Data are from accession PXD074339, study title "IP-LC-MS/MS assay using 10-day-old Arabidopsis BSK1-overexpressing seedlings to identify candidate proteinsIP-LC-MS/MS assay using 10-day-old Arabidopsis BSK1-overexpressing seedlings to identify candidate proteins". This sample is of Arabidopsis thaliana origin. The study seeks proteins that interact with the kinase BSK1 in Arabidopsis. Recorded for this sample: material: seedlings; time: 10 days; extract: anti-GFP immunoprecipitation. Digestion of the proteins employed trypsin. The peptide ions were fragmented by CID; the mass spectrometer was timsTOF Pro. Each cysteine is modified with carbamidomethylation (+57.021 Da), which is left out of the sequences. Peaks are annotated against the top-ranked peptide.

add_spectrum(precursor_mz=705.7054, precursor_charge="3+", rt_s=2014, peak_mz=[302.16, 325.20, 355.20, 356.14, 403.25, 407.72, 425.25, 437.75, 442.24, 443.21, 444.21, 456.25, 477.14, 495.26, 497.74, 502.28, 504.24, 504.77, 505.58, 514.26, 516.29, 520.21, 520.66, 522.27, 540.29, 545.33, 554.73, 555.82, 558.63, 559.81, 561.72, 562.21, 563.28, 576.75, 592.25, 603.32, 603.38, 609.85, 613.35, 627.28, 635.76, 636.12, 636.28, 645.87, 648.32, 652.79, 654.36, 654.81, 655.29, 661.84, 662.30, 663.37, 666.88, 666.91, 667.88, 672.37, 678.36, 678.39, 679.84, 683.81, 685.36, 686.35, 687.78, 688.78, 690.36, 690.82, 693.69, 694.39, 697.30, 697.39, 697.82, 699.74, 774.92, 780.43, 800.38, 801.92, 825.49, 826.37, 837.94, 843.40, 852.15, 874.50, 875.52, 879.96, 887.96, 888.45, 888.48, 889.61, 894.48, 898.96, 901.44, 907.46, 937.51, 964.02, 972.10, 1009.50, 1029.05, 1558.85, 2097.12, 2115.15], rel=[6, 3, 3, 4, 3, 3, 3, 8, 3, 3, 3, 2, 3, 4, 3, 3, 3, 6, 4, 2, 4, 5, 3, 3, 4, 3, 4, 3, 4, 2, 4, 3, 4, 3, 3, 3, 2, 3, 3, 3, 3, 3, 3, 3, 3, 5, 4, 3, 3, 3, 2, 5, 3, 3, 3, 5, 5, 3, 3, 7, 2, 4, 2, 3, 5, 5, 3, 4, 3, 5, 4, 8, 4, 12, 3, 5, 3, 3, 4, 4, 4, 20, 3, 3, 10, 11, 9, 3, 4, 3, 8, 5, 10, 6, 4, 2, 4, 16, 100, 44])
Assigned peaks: 425.25 b4-NH3, 437.75 y7++, 456.25 b8++, 495.26 y8++, 654.36 b6, 666.88 y11++, 678.36 y5, 774.92 b14-H2O++, 874.50 y7, 887.96 y15++, 894.48 b8-NH3, 937.51 y16++, 1558.85 y13, 2115.15 precursor
Sequences that fit:
#1 QLVTDPEKSKDPVEFVQR | 90%
Modifications: none
Chemical formula: C93H151N25O31
Monoisotopic mass: 2114.1008 Da
Precursor mass error: -3.0 ppm
Intensity explained: 24%